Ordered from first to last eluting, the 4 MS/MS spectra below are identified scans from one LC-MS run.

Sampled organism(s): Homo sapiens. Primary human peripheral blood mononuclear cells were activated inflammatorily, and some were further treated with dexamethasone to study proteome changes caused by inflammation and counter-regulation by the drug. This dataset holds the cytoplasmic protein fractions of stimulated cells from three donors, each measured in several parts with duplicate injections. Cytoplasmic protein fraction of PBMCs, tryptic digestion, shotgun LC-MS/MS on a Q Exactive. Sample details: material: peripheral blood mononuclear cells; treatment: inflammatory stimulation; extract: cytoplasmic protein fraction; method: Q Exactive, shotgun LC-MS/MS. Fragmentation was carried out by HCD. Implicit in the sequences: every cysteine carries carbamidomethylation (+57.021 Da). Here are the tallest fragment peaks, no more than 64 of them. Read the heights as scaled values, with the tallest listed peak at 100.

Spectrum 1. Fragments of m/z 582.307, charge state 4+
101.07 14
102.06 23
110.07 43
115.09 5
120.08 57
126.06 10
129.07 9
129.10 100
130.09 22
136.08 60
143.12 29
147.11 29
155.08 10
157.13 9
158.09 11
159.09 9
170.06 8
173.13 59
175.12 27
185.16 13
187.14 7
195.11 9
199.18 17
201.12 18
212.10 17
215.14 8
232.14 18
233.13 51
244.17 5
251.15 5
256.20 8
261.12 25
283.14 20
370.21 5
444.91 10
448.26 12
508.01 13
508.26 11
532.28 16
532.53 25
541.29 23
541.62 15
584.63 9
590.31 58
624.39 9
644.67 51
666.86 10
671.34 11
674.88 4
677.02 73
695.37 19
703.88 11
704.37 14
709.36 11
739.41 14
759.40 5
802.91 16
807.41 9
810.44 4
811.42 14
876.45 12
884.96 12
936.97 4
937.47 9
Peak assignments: 175.12: y1; 232.14: y2; 448.26: y8++; 703.88: y13++; 811.42: y15++; 541.29: y15+++; 884.96: y16++; 590.31: y16+++; 644.67: y17+++; 677.02: y18+++; 508.01: y18++++; 709.36: y19+++; 532.28: y19++++; 201.12: b2; 158.09: y1-NH3; 666.86: y12-NH3++; 695.37: y13-NH3++; 759.40: y14-NH3++; 802.91: y15-NH3++; 876.45: y16-NH3++; 173.13: a2; 155.08: int. GP; 195.11: int. PP; 233.13: int. PY-CO; 261.12: int. PY; 283.14: int. QGP; 101.07: immonium Q; 102.06: immonium E; 120.08: immonium F; 136.08: immonium Y; 508.26: y18++++ iso1; 532.53: y19++++ iso1; 704.37: y13++ iso1
Putative IDs:
#1 SLPPYFSQGPSNRPPIRAEGR	fairly high, 90%

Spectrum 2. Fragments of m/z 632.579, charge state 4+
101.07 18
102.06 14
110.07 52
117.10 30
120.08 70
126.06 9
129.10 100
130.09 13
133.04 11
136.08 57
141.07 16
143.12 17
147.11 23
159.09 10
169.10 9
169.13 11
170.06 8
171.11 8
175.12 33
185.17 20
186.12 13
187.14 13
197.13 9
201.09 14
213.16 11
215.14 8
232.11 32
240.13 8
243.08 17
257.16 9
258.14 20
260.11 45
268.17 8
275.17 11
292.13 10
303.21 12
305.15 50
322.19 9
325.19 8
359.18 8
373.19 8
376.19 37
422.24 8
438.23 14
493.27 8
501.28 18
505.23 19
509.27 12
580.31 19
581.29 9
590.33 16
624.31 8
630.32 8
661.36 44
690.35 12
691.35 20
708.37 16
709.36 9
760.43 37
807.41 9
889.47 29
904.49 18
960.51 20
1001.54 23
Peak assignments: 147.11: y1; 275.17: y2; 438.23: y3; 509.27: y4; 580.31: y5; 708.37: y6; 904.49: y8; 1001.54: y9; 501.28: y9++; 260.11: b2; 359.18: b3; 129.10: y1-H2O; 130.09: y1-NH3; 257.16: y2-H2O; 258.14: y2-NH3; 691.35: y6-NH3; 232.11: a2; 322.19: int. LAH; 325.19: int. PVQ; 373.19: int. CVL; 422.24: int. PPVQ; 101.07: immonium Q; 102.06: immonium E; 110.07: immonium H; 120.08: immonium F; 133.04: immonium C(cam); 136.08: immonium Y
Putative IDs:
#1 VCVLAHHFGKEFTPPVQAAYQK	fairly high, 90%

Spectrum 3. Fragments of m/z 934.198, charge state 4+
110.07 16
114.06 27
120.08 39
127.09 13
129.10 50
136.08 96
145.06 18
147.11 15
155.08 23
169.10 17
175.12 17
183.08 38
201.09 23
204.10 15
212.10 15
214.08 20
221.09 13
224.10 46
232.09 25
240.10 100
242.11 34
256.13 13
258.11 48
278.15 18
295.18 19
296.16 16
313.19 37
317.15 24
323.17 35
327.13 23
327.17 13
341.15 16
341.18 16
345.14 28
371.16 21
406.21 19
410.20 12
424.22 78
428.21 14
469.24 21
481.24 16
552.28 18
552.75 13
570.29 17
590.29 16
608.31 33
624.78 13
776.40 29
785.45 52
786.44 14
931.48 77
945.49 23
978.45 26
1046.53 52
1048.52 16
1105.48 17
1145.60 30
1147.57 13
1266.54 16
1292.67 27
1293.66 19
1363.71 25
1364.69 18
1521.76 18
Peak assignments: 147.11: y1; 785.45: y7; 945.49: y8; 1046.53: y9; 1145.60: y10; 1292.67: y11; 1363.71: y12; 1521.76: y14; 931.48: y18++; 114.06: b1; 201.09: b2; 258.11: b3; 345.14: b4; 129.10: y1-H2O; 183.08: b2-H2O; 240.10: b3-H2O; 327.13: b4-H2O; 317.15: a4; 127.09: int. PG-CO; 145.06: int. SG; 155.08: int. PG; 169.10: int. PA; 212.10: int. PN; 214.08: int. SGS-H2O; 221.09: int. GY; 224.10: int. GSP-H2O; 232.09: int. SGS; 242.11: int. GSP; 256.13: int. SPA; 278.15: int. PPT-H2O; 296.16: int. PPT; 327.17: int. PTQ; 341.15: int. PNE; 341.18: int. VPGS; 371.16: int. PASD; 410.20: int. QPSP; 424.22: int. PPTQ; 428.21: int. PGSVS; 469.24: int. PNEK; 608.31: int. PPTQPS; 120.08: immonium F; 136.08: immonium Y
Putative IDs:
#1 [Acetyl]-ASGSPPTQPSPASDSGSGYVPGSVSAAFVTCPNEKVAK	fairly high, 90%

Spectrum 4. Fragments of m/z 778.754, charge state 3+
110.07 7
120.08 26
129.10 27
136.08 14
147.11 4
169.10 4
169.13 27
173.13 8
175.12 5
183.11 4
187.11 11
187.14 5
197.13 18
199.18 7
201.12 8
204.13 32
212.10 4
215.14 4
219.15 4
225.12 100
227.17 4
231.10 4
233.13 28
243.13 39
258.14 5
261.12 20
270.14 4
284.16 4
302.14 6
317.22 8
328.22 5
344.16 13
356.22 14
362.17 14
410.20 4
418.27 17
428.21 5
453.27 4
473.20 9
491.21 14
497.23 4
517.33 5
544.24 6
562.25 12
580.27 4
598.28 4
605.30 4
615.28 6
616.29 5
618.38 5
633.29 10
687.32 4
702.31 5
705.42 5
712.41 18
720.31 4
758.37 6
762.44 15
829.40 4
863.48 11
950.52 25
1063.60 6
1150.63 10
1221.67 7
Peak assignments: 204.13: y2; 317.22: y3; 418.27: y4; 517.33: y5; 618.38: y6; 705.42: y7; 762.44: y8; 863.48: y9; 950.52: y10; 1063.60: y11; 1150.63: y12; 1221.67: y13; 243.13: b2; 356.22: b3; 453.27: b4; 187.11: y2-NH3; 201.12: y4-NH3++; 225.12: b2-H2O; 215.14: a2; 328.22: a3; 169.13: int. PV-CO; 197.13: int. PV; 199.18: int. LL-CO; 227.17: int. LL; 231.10: int. TE; 233.13: int. PY-CO; 261.12: int. PY; 302.14: int. TEA; 344.16: int. PYT-H2O; 362.17: int. PYT; 491.21: int. PYTE; 562.25: int. PYTEA; 633.29: int. PYTEAA; 136.08: immonium Y
Putative IDs:
#1 [Acetyl]-SLLPVPYTEAASLSTGSTVTIKG	high, 99%